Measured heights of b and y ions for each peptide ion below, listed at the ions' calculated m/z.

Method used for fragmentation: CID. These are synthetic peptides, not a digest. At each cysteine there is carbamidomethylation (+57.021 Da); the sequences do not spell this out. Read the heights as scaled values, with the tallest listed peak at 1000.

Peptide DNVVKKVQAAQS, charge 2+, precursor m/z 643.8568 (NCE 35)
  230.08 939 b2
  234.11 197 y2
  329.15 1000 b3
  376.18 76 y4
  392.24 15 b7(2+)
  428.21 485 b4
  430.25 61 y8(2+)
  456.27 45 b8(2+)
  479.79 212 y9(2+)
  491.79 45 b9(2+)
  504.24 258 y5
  527.31 136 b10(2+)
  529.32 348 y10(2+)
  556.31 76 b5
  586.34 985 y11(2+)
  591.34 970 b11(2+)
  603.31 182 y6
  684.40 212 b6
  731.40 545 y7
  783.47 409 b7
  859.50 833 y8
  911.53 667 b8
  958.57 651 y9
  982.57 333 b9
  1053.61 591 b10
  1057.64 45 y10

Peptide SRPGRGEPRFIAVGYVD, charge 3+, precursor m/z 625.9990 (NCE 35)
  233.11 61 y2
  244.14 30 b2
  277.66 45 b5(2+)
  306.17 30 b6(2+)
  370.69 424 b7(2+)
  396.18 30 y3
  497.27 76 b9(2+)
  552.27 30 y5
  554.32 30 b5
  570.80 45 b10(2+)
  611.34 121 b6
  662.87 61 b12(2+)
  712.40 91 b13(2+)
  736.39 30 y7
  739.89 15 y13(2+)
  740.38 182 b7
  768.40 15 y14(2+)
  816.93 379 y15(2+)
  822.44 1000 b15(2+)
  871.98 45 b16(2+)
  1136.61 182 y10

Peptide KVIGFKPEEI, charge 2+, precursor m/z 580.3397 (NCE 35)
  228.17 110 b2
  261.14 20 y2
  341.25 150 b3
  398.28 60 b4
  450.27 10 b8(2+)
  466.76 10 y8(2+)
  487.24 330 y4
  514.79 450 b9(2+)
  516.29 10 y9(2+)
  545.34 440 b5
  615.33 240 y5
  673.44 290 b6
  762.40 110 y6
  770.49 10 b7
  819.42 500 y7
  899.53 160 b8
  932.51 1000 y8
  1028.58 50 b9
  1031.58 480 y9

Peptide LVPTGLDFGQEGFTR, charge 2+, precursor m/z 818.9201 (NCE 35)
  480.26 20 y4
  581.37 10 b6
  609.30 10 y5
  712.84 1000 y13(2+)
  794.38 30 y7
  941.45 50 y8
  1056.47 40 y9
  1226.58 20 y11
  1424.68 40 y13

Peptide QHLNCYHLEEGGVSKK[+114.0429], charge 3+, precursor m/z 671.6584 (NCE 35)
  261.16 270 y1
  266.12 20 b2
  288.18 10 y4(2+)
  316.69 10 y5(2+)
  327.14 20 b5(2+)
  345.20 10 y6(2+)
  379.21 30 b3
  389.25 90 y2
  408.68 10 b6(2+)
  409.72 30 y7(2+)
  474.24 30 y8(2+)
  476.28 530 y3
  477.21 120 b7(2+)
  493.25 10 b4
  530.79 100 y9(2+)
  533.75 40 b8(2+)
  575.35 220 y4
  598.27 60 b9(2+)
  599.31 220 y10(2+)
  632.37 370 y5
  653.28 190 b5
  662.79 390 b10(2+)
  680.85 130 y11(2+)
  689.39 560 y6
  691.30 60 b11(2+)
  719.81 20 b12(2+)
  760.86 510 y12(2+)
  769.35 60 b13(2+)
  812.86 20 b14(2+)
  816.35 20 b6
  817.88 460 y13(2+)
  818.44 1000 y7
  874.43 460 y14(2+)
  876.91 120 b15(2+)
  942.95 50 y15(2+)
  947.48 300 y8
  953.40 20 b7
  1060.56 90 y9
  1066.49 20 b8
  1197.62 20 y10

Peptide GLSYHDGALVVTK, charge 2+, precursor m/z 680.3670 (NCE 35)
  248.16 170 y2
  258.14 40 b3
  347.23 230 y3
  421.21 20 b4
  446.30 110 y4
  457.72 20 b9(2+)
  470.27 670 y9(2+)
  507.26 50 b10(2+)
  551.80 400 y10(2+)
  556.79 30 b11(2+)
  558.27 270 b5
  559.38 160 y5
  595.31 1000 y11(2+)
  607.31 100 b12(2+)
  630.42 60 y6
  651.86 220 y12(2+)
  673.29 110 b6
  687.44 260 y7
  730.32 40 b7
  801.35 120 b8
  802.47 840 y8
  914.44 230 b9
  939.53 690 y9
  1013.51 580 b10
  1102.59 100 y10
  1112.57 510 b11
  1189.62 100 y11
  1213.62 130 b12

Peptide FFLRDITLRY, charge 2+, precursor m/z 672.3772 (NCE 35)
  295.14 148 b2
  338.18 37 y2
  451.27 74 y3
  468.77 37 y7(2+)
  503.79 37 b8(2+)
  525.31 185 y8(2+)
  552.31 185 y4
  564.33 185 b4
  581.84 1000 b9(2+)
  598.84 74 y9(2+)
  665.40 556 y5
  679.36 407 b5
  780.43 333 y6
  792.44 111 b6
  893.49 148 b7
  1006.57 222 b8
  1162.67 37 b9

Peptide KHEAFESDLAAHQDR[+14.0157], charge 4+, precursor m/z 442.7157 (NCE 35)
  189.13 50 y1
  233.62 30 b4(2+)
  248.12 10 b6(3+)
  266.16 50 b2
  275.48 40 y7(3+)
  277.13 50 b7(3+)
  285.14 230 y4(2+)
  304.16 30 y2
  307.16 220 b5(2+)
  313.83 20 y8(3+)
  315.48 10 b8(3+)
  320.66 160 y5(2+)
  342.84 130 y9(3+)
  353.17 20 b9(3+)
  356.18 370 y6(2+)
  371.68 490 b6(2+)
  376.85 60 b10(3+)
  385.85 40 y10(3+)
  395.20 80 b3
  400.53 20 b11(3+)
  412.72 420 y7(2+)
  415.20 150 b7(2+)
  432.22 140 y3
  434.87 190 y11(3+)
  458.55 20 y12(3+)
  466.24 70 b4
  470.24 290 y8(2+)
  472.71 220 b8(2+)
  488.90 10 b13(3+)
  501.57 20 y13(3+)
  513.75 1000 y9(2+)
  527.24 50 b14(3+)
  529.25 60 b9(2+)
  547.25 50 y14(3+)
  564.77 190 b10(2+)
  569.28 290 y4
  578.27 660 y10(2+)
  600.29 50 b11(2+)
  613.31 100 b5
  640.32 60 y5
  651.81 90 y11(2+)
  668.82 10 b12(2+)
  711.35 30 y6
  742.35 60 b6

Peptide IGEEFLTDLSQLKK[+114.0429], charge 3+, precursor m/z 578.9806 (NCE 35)
  171.11 30 b2
  261.16 50 y1
  300.16 50 b3
  315.70 60 y4(2+)
  359.22 70 y5(2+)
  389.25 430 y2
  415.76 100 y6(2+)
  429.20 130 b4
  473.27 110 y7(2+)
  502.33 380 y3
  523.80 200 y8(2+)
  630.39 210 y4
  653.87 240 y10(2+)
  689.35 200 b6
  717.43 400 y5
  718.39 340 y11(2+)
  737.89 20 b13(2+)
  782.91 770 y12(2+)
  811.43 1000 y13(2+)
  830.51 70 y6
  905.43 300 b8
  945.54 60 y7
  1018.51 80 b9
  1046.58 60 y8
  1159.67 10 y9
  1233.60 40 b11

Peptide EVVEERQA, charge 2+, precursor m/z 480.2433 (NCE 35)
  218.11 40 y2
  229.12 400 b2
  316.65 80 y5(2+)
  328.19 90 b3
  366.19 750 y6(2+)
  371.69 40 b6(2+)
  374.21 580 y3
  415.72 40 y7(2+)
  435.72 240 b7(2+)
  457.23 100 b4
  503.26 660 y4
  586.27 40 b5
  632.30 1000 y5
  731.37 570 y6
  742.37 50 b6